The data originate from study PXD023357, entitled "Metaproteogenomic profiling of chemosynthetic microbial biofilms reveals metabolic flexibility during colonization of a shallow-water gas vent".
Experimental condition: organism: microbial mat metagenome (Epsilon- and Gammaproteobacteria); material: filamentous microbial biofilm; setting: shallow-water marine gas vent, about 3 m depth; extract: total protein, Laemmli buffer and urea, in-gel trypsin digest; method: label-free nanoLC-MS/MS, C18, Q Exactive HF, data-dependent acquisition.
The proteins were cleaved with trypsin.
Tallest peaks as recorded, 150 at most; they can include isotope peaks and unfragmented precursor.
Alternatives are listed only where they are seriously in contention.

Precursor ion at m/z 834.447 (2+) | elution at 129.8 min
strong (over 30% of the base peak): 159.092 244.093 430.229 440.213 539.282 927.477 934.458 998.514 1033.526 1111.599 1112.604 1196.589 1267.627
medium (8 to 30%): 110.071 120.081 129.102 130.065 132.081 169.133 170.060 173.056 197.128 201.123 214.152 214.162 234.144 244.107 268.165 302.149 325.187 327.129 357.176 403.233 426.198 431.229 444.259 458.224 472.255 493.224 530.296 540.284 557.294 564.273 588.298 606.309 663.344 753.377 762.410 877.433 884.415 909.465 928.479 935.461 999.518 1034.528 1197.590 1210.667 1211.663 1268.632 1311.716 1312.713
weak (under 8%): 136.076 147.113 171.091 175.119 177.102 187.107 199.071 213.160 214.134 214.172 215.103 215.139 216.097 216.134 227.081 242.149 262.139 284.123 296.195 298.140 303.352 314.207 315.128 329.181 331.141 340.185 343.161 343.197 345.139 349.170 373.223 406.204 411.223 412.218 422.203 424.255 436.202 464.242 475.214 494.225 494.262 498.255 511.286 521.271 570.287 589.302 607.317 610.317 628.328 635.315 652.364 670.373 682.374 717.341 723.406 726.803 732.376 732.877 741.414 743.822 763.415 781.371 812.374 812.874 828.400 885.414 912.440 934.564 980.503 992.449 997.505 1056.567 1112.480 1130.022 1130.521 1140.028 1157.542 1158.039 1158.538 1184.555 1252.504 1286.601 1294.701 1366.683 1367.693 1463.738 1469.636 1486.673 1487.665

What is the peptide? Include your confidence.
DGALTVIAPLEGTPADK
Match probability: 90%
Competing matches: DGALTVIAPIEGTPADK, 10%

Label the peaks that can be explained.
147.113 y1
262.139 y2
430.229 y4
588.298 y6
717.341 y7
927.477 y9
464.242 y9++
998.514 y10
1111.599 y11
1210.667 y12
1311.716 y13
173.056 b2
244.093 b3
357.176 b4
458.224 b5
557.294 b6
670.373 b7
741.414 b8
129.102 y1-H2O
412.218 y4-H2O
570.287 y6-H2O
909.465 y9-H2O
980.503 y10-H2O
440.213 b5-H2O
539.282 b6-H2O
652.364 b7-H2O
723.406 b8-H2O
216.097 a3
329.181 a4
197.128 int. LT-H2O
201.123 int. TV
213.160 int. VI
215.139 int. LT
242.149 int. GAL
284.123 int. PAD
296.195 int. LTV-H2O
314.207 int. LTV
340.185 int. PLE
343.197 int. GALT
411.223 int. APLE
498.255 int. PLEGT
431.229 y4 iso1
540.284 b6-H2O iso1
589.302 y6 iso1
928.479 y9 iso1
999.518 y10 iso1
1112.604 y11 iso1
1211.663 y12 iso1
1312.713 y13 iso1

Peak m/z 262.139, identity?
Peak m/z 262.139 -> y2: the last 2 residues (DK), charge 1+.

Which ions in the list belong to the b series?
b2, b3, b4, b5, b6, b7 and b8.